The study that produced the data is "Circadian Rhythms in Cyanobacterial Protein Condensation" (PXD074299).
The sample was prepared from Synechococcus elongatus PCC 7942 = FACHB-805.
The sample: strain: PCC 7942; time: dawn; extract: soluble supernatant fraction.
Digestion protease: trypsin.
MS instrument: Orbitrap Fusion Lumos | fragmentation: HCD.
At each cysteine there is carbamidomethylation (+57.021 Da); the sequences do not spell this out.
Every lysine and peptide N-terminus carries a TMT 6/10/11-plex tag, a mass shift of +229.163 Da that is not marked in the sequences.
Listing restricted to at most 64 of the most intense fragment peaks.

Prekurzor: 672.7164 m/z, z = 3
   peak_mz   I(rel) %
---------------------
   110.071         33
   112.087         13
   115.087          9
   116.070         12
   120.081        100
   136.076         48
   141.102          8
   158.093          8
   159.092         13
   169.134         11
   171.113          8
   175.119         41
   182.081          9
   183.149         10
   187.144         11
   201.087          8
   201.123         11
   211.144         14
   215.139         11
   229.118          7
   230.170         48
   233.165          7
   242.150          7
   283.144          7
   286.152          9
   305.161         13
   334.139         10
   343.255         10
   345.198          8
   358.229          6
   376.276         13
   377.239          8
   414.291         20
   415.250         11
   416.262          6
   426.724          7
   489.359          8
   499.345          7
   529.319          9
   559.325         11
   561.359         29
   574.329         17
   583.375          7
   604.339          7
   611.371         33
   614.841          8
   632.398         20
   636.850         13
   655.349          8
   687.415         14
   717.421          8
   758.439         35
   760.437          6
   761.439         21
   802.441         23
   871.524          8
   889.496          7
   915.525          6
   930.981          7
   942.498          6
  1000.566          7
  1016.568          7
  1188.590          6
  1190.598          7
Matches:
- QGPVFLETIDLGTLQR (prob. 99%)
Modified residues: only the fixed ones
Theoretical neutral mass: 2015.1254 Da
Error: +1.0 ppm
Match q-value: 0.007
Source protein: Uncharacterized protein (Synpcc7942_2376, Q31KL3)
Observed mass: 2015.127 Da
Stretches of unproven order: P3-V4, G12-T13, L14-Q15
Peak labels:
ion	m/z
immonium F	120.08
intact tag	230.17
y1	175.12
b5	758.44
b4	611.37
y7	802.44
y5	574.33
y6	687.42
immonium R-NH3	112.09
b2	415.25
y2-NH3	286.15
b6	871.52
y1-NH3	158.09
a4	583.38
y9	1016.57
b7	1000.57
y3	416.26
b1	358.23
y8	915.53